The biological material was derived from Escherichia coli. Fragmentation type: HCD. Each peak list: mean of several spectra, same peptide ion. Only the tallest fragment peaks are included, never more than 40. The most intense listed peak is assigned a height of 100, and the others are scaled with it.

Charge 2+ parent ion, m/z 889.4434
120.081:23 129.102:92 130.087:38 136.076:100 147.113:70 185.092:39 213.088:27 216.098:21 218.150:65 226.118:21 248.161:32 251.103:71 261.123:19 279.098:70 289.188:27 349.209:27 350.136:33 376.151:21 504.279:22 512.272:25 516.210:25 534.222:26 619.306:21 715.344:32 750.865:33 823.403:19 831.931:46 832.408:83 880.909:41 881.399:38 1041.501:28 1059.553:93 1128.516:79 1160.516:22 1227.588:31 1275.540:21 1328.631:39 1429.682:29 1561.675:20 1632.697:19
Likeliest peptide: DPYTNKPFVGFYTTK
Match confidence: almost certain, 99%
Alternative assignments: -
Modified residues: none
Molecular formula: C85H120N18O24
Intensity explained: 46%
Order not fixed by the main ion series: T4-K6, P7-F11
Ion assignments: immonium Y (136.076) | y9 (1059.553) | y1-H2O (129.102) | y1 (147.113) | y14(2+) (831.931) | a2 (185.092) | y1-NH3 (130.087) | y2 (248.161) | b12(2+) (715.344) | b12 (1429.682) | b2 (213.088) | y3 (349.209) | y4 (512.272) | immonium F (120.081) | int. TN (216.098) | b3 (376.151) | int. PY (261.123)